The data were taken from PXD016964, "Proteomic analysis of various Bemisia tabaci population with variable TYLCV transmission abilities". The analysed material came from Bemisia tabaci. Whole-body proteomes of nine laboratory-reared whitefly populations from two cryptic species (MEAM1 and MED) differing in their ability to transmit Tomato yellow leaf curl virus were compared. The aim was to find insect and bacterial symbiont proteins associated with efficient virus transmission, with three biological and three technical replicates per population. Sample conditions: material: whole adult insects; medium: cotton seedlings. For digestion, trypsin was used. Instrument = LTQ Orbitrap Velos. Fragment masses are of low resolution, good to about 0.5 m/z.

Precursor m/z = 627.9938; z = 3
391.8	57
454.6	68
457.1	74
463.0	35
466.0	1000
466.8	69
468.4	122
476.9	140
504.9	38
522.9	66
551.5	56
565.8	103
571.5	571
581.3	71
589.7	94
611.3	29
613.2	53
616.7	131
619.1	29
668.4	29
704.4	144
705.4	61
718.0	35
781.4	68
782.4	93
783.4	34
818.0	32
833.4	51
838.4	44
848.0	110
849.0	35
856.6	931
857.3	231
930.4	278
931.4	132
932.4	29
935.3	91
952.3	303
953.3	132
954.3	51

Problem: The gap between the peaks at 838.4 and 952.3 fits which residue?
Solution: For a gap of 113.9, the match is asparagine (N), with residue mass 114.0.

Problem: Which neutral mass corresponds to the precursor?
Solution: 1880.960 Da, which is the difference m/z − 1.00728 multiplied by 3.

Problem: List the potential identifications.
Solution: AVPRDEIGNPEANATVTK
Match confidence: firm
Other candidates: nothing close

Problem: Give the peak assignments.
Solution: 704.4 y7 | 833.4 y8 | 930.4 y9 | 466.0 y9^2+ | 522.9 y10^2+ | 551.5 y11^2+ | 856.6 y16^2+ | 571.5 y16^3+ | 668.4 b6 | 781.4 b7 | 838.4 b8 | 952.3 b9 | 476.9 b9^2+ | 589.7 b11^2+ | 718.0 b14^2+ | 818.0 b16^2+ | 616.7 b12-H2O^2+ or b12-NH3^2+ | 705.4 y7 M+1 | 931.4 y9 M+1 | 953.3 b9 M+1

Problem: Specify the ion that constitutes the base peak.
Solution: m/z 466.0: y9^2+, the last 9 residues (PEANATVTK), charge 2+.